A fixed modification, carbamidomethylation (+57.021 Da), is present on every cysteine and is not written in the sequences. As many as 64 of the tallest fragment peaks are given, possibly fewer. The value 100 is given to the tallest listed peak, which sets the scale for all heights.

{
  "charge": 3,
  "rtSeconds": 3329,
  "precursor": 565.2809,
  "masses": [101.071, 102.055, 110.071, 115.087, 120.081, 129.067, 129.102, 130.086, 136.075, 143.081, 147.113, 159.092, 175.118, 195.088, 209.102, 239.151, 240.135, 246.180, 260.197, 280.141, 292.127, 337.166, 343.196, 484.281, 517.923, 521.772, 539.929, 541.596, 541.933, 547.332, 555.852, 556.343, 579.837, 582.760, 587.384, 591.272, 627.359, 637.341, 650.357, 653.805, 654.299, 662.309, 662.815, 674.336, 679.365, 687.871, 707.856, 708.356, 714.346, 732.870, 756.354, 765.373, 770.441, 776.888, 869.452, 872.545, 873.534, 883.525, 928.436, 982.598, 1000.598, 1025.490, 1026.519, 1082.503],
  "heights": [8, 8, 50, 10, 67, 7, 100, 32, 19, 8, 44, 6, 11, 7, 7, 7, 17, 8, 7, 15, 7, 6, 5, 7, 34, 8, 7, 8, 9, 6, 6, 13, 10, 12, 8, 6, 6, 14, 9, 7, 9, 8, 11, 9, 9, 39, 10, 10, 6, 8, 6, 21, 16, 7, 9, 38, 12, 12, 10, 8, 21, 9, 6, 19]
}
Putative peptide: AAHGFKGPYDFDQIK
Posterior probability: 99%
Also possible: none
Monoisotopic mass: 1692.8260 Da
Backbone bonds with an ion: 11 of 14
Protein match: WD repeat-containing protein 44 (WDR44, Q5JSH3)
Position in protein: 487-501
Organism: Homo sapiens
Observed mass: 1692.821 Da
Residues the ladder does not order: F5-K6, F11-D12
Ion assignments:
147.113: y1
260.197: y2
650.357: y5
765.373: y6
928.436: y7
1025.490: y8
1082.503: y9
707.856: y12 2+
517.923: y13 3+
143.081: b2
280.141: b3
337.166: b4
653.805: b12 2+
129.102: y1-H2O
130.086: y1-NH3
115.087: a2
101.071: Imm-Q
110.071: Imm-H
120.081: Imm-F
136.075: Imm-Y
708.356: y12 2+ isotope

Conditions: The sample under study is from Homo sapiens. For digestion, trypsin was used. MS/MS fragmentation: HCD.